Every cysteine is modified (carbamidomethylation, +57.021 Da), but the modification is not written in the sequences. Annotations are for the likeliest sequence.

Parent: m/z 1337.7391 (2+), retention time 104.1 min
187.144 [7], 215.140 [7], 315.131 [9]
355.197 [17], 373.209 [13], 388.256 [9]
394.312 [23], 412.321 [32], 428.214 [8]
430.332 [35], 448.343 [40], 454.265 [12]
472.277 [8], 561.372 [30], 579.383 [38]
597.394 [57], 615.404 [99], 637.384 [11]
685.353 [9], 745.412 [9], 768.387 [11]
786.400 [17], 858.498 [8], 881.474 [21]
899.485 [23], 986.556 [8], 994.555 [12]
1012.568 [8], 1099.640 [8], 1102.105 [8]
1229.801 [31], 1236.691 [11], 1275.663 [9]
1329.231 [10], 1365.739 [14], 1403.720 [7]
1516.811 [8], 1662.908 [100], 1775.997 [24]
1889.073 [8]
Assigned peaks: y14 (1662.91), y15 (1776.00), b9 (899.49), b9-H2O (881.47), b4-H2O (355.20), b8 (786.40), y11 (1365.74), b4 (373.21), b10-H2O (994.56), b5-H2O (454.27), y10 (1236.69), b8-H2O (768.39), prec-NH3++ (1329.23), internal GEQ (315.13), y3 (388.26), y6 (745.41), b10 (1012.57), y16 (1889.07), y19++ (1102.11), y9 (1099.64), internal GEQL (428.21), y7 (858.50), b5 (472.28), y8 (986.56), b2 (215.14), a2 (187.14)
What it could be:
1. TISAVGEQLLPTVEHLQLELDQLK, 99%
PTMs: none
Calculated monoisotopic mass: 2673.4589 Da
Precursor error: +1.8 ppm
Bond coverage: 13 of 23
Source protein: SUN domain-containing protein 1 (SUN1, O94901)
Protein positions: 463-486
Observed mass: 2673.464 Da
Order not fixed by the main ion series: T1-I2, S3-A4, G6-Q8, P11-V13, E19-D21, Q22-K24

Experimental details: Taxonomy: Homo sapiens. Sample details: material: kidney tissue; method: LC-MS/MS, Q Exactive HF. Cleaved with trypsin. Precursors were fragmented using HCD.